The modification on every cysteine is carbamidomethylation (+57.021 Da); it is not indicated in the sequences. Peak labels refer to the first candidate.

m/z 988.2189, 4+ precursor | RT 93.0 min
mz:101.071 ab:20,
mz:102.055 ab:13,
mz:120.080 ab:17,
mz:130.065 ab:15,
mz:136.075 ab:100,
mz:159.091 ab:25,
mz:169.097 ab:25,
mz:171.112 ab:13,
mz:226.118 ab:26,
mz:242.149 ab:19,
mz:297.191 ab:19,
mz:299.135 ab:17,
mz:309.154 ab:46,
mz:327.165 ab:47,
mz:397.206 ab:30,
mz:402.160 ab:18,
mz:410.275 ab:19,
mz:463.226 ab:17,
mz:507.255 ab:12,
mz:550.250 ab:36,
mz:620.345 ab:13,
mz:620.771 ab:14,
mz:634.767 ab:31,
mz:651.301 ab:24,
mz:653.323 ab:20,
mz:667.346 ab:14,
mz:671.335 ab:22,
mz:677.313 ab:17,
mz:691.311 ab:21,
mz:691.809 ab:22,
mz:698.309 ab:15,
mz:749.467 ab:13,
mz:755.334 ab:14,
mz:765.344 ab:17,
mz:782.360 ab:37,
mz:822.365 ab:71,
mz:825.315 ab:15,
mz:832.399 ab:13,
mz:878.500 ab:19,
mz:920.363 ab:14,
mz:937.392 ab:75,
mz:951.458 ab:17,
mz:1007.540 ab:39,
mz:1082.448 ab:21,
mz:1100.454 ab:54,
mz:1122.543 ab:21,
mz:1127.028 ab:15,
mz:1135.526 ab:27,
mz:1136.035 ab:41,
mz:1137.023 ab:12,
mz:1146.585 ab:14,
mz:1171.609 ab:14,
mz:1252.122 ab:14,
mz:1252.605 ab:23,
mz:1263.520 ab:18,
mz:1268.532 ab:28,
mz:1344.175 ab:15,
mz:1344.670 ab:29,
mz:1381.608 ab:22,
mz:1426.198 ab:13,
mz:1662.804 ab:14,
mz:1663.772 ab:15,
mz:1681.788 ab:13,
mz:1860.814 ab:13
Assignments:
463.23: y(4)
550.25: y(5)
651.30: y(6)
765.34: y(7)
822.37: y(8)
937.39: y(9)
1100.45: y(10)
1263.52: y(11)
1135.53: y(20)^2
242.15: b(2)
1082.45: b(9)
1268.53: b(10)
634.77: b(10)^2
1381.61: b(11)
691.31: b(11)^2
1344.18: b(23)^2
920.36: y(9)-17
1426.20: y(25)-17^2
782.36: b(13)-18^2
1663.77: b(14)-17
169.10: internal PA
297.19: internal PAK
410.28: internal PAKL
101.07: imm Q
102.06: imm E
136.08: imm Y
159.09: imm W
691.81: b(11)^2+i
1136.04: y(20)^2+i
1344.67: b(23)^2+i
Assignment: LQAEWHDSDWILSVPAKLPEIEEYYDGNTSSNSR - 90%
Modified residues: none | Formula: C175H257N45O60 | Mass error: +0.6 ppm | Bonds covered: 13 of 33 | From protein: ATP-dependent RNA helicase DDX50 (DDX50, Q9BQ39) | Residues: 644-677

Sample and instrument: The biological source of the sample is Homo sapiens. Conditions of this sample: extract: whole proteome; method: triplex SILAC (light/medium/heavy), basic reversed-phase fractionation, Q Exactive; silac mix: light lenalidomide 1 uM, medium lenalidomide 10 uM, heavy DMSO; fraction: 14. The digestion used trypsin. Fragmentation = HCD.